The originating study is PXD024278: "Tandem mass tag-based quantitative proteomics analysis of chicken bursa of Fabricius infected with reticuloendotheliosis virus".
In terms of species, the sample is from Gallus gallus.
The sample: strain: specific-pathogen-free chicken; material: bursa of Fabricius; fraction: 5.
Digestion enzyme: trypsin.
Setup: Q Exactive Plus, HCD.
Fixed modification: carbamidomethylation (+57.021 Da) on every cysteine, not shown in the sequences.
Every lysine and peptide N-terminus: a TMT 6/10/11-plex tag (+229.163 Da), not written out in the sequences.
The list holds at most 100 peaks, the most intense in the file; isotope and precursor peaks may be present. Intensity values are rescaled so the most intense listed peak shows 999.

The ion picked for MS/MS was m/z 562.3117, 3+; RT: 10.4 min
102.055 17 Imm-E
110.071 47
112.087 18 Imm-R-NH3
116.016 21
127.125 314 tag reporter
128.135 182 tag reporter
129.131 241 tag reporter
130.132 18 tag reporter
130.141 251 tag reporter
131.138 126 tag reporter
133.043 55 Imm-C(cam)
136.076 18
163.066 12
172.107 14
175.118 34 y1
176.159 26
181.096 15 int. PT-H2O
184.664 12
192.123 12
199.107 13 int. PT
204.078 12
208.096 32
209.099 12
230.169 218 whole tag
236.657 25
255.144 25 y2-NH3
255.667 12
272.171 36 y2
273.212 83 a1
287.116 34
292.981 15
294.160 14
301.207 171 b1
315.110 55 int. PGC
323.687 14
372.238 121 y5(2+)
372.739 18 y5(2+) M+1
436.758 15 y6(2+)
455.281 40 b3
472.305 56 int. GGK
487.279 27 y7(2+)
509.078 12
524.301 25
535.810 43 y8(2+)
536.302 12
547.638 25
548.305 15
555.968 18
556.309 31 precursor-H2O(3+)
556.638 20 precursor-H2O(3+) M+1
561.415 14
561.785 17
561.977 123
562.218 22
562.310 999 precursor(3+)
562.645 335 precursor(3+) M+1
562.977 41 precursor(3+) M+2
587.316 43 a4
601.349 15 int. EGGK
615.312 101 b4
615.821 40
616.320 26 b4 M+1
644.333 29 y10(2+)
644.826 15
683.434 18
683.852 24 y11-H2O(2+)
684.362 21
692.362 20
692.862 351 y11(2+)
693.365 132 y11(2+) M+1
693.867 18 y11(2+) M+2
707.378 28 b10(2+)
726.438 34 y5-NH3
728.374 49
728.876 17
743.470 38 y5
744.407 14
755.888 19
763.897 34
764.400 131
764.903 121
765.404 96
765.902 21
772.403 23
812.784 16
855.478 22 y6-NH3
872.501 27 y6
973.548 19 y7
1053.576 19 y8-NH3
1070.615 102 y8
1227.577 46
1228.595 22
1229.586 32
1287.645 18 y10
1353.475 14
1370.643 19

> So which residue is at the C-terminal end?
Arginine, R.

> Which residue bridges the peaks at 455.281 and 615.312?
Gap of 160.031 observed, consistent with residue mass 160.031 for cysteine (C) with carbamidomethylation.

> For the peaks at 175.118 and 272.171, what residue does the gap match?
gap=97.053; residue=proline (P); residue mass=97.053

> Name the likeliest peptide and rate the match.
APGCPTEGGKPR, 0.99

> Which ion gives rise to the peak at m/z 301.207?
That's b1 at m/z 301.207, in other words the first residue (A), charge 1+.

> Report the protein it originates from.
Coronin (CORO1C, A0A8V0ZR80), residues 166 to 177.

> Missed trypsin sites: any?
No missed cleavages.

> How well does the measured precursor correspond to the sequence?
The expected m/z is 562.3117, making the error 0.0 ppm.